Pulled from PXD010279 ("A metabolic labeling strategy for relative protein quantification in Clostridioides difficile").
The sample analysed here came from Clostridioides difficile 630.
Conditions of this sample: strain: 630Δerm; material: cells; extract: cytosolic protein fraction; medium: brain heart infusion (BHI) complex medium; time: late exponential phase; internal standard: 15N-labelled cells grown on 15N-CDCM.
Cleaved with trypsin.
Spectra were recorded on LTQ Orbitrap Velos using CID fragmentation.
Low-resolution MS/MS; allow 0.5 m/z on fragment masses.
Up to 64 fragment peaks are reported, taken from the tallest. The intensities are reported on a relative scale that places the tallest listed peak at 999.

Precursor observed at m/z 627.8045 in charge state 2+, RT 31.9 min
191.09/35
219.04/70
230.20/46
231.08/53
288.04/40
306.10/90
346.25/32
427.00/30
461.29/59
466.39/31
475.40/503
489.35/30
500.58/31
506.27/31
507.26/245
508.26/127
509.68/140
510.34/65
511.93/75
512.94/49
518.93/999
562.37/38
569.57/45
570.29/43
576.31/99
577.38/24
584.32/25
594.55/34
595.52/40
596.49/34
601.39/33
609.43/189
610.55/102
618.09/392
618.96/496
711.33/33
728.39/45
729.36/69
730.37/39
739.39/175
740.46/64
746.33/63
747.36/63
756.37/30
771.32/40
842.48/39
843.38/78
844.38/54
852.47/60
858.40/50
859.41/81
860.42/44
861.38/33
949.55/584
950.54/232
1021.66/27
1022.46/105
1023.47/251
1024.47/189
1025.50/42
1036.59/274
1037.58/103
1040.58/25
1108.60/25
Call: SMSPLYDDAKK - 0.99
PTMs: none | Formula: C54H87N13O19S | Precursor error: -1.4 ppm | Explained intensity: 55% | Bond coverage: 9 of 10 | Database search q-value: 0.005 | Protein match: Cysteine desulfurase IscS (iscS2, Q18BE4) | Position in protein: 382-392 | Measured neutral mass: 1253.594 Da | Residues whose order the peaks leave open: A9-K10
Fragment matches: a2+ (191.09); b2+ (219.04); b3-H2O+ (288.04); b3+ (306.10); y3+ (346.25); y4+ (461.29); y8++ (475.40); y9++ (518.93); y5+ (576.31); y5+ isotope (577.38); y10++ (584.32); precursor-H2O++ (618.96); y6+ (739.39); y6+ isotope (740.46); y7+ (852.47); y8+ (949.55); y8+ isotope (950.54); y9+ (1036.59); y9+ isotope (1037.58); b10+ (1108.60)